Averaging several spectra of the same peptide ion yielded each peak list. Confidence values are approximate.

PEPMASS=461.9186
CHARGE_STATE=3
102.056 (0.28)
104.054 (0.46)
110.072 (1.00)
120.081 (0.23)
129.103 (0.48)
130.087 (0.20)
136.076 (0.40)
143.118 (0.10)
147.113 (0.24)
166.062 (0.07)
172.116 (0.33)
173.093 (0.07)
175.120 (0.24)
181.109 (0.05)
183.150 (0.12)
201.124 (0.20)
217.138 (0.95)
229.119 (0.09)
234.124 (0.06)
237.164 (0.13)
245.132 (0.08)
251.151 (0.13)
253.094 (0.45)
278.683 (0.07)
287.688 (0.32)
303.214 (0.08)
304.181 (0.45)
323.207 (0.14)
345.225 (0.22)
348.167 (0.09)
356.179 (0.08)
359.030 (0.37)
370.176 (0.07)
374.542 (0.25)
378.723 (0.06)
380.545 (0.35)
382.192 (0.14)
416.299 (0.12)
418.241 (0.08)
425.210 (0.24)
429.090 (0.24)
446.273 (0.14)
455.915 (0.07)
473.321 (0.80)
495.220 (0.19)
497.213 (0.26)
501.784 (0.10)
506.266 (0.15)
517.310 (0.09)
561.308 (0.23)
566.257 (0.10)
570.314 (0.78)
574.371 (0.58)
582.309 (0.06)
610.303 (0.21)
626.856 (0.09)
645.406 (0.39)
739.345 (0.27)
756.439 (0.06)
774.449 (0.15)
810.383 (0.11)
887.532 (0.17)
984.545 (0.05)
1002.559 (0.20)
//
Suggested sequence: MIHDLEATGIRK [99%]
Modifications: none
Chemical formula: C59H102N18O18S
Matched intensity: 72%
Cleavages seen: 11 of 11
From protein: Ribosomal RNA large subunit methyltransferase J (rlmJ, P37634)
Species: Escherichia coli
Order not fixed by the main ion series: none
Peak labels:
- 110.072: Imm-H
- 217.138: a2
- 473.321: y4
- 570.314: y10^2+
- 574.371: y5
- 129.103: y1-18
- 104.054: Imm-M
- 253.094: internal-HD
- 645.406: y6
- 380.545: y10^3+
- 287.688: y5^2+
- 102.056: Imm-E
- 739.345: b6
- 147.113: y1
- 561.308: y10-18^2+
- 610.303: b5
- 1002.559: y9
- 201.124: internal-DL-28
- 130.087: y1-17
- 495.220: internal-HDLE
- 887.532: y8
- 774.449: y7
- 382.192: b3
- 323.207: y6^2+
- 251.151: internal-IH
- 237.164: y4^2+
- 416.299: y3
- 810.383: b7
- 501.784: y9^2+
- 626.856: y11^2+
- 229.119: internal-DL
- 303.214: y2
- 245.132: b2
- 418.241: y11^3+
- 370.176: b6^2+
- 455.915: precursor-18^3+
- 173.093: internal-AT
- 278.683: y5-18^2+
- 378.723: y7-18^2+
- 582.309: a5
- 756.439: y7-18
- 984.545: y9-18

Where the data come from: The sample was prepared from Escherichia coli. The fragmentation method was HCD.